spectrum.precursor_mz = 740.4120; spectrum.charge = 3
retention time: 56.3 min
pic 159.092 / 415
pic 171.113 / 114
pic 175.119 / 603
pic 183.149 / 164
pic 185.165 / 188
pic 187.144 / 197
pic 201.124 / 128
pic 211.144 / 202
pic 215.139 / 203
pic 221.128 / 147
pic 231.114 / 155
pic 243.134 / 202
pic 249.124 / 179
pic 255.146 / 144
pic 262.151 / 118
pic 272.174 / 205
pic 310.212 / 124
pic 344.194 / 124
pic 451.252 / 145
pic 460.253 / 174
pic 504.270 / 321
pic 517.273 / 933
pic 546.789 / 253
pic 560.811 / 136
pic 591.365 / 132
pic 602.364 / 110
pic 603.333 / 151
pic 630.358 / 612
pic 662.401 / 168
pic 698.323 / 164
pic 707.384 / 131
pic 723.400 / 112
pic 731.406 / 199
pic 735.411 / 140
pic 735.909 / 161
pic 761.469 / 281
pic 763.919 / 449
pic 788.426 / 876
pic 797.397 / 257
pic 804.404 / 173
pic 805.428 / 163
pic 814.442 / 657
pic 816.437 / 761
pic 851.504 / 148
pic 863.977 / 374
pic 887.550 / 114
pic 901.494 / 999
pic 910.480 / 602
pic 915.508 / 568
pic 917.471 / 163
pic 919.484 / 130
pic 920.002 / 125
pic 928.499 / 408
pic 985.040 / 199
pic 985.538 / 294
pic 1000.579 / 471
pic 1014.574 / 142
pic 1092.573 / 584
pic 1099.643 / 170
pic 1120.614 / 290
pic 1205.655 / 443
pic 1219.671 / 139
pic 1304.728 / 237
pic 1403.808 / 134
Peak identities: 517.27: y5, 816.44: y7, 630.36: y6, 175.12: y1, 1092.57: b10, 915.51: y8, 1205.66: b11, 159.09: immonium W, 761.47: b7, 546.79: b10²⁺, 1304.73: b12, 272.17: y2, 185.17: a2, 460.25: y4, 662.40: b6, 603.33: b11²⁺, 255.15: y2-NH3, 1014.57: y9, 1403.81: b13, 591.37: b5
Peptide candidates:
- LVQHLAVTDDLVVWIGTSPR (very high, 99%)
Formula: C101H163N27O29
Theoretical neutral mass: 2218.2110 Da
Precursor error: +1.4 ppm
Share of listed intensity explained: 40%
Bond coverage: 12 of 19
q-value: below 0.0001
Protein match: Uncharacterized stress protein (FRAAL4828, Q0RGB9)
Residues: 48-67
Residues the ladder does not order: L1-L5, T8-D10, T17-S18

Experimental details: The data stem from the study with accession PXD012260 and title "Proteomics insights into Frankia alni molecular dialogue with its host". The material is from Frankia alni ACN14a. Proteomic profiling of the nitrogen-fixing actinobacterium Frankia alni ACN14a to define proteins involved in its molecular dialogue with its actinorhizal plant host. Sample conditions: strain: ACN14a. Proteins were cut into peptides with trypsin. The experiment used Q Exactive as its mass spectrometer.